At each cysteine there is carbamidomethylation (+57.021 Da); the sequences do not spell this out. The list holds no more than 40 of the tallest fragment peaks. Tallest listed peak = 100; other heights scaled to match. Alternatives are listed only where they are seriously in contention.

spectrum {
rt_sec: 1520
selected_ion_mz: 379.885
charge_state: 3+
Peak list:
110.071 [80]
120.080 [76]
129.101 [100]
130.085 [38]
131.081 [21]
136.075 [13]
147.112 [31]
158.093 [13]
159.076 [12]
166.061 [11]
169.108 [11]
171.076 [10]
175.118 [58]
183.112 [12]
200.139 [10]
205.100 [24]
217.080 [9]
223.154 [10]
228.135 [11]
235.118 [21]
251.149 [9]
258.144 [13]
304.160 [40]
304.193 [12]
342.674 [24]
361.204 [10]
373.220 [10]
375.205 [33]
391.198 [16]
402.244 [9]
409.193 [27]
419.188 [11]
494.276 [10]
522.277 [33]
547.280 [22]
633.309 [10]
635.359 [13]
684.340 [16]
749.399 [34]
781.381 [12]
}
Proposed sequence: HRDIINLEK [confident, 99%]
PTMs: none | Molecular formula: C49H84N16O15 | Order not shown by the fragments: H1-D3, L7-E8
Fragment assignments: y1-18 = 129.101, H immonium = 110.071, y1-17 = 130.085, b6 = 749.399, b6^2+ = 375.205, b4 = 522.277, y1 = 147.112, b3 = 409.193, b3^2+ = 205.100, b5 = 635.359, y2-18 = 258.144

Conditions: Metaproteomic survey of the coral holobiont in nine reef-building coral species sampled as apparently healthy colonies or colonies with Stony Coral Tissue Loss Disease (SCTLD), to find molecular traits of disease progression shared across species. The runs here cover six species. Experimental condition: organism: Dichocoenia stokesii; material: coral nubbin (tissue with skeleton). Cleavage enzyme: trypsin. Instrument = Orbitrap Fusion Lumos.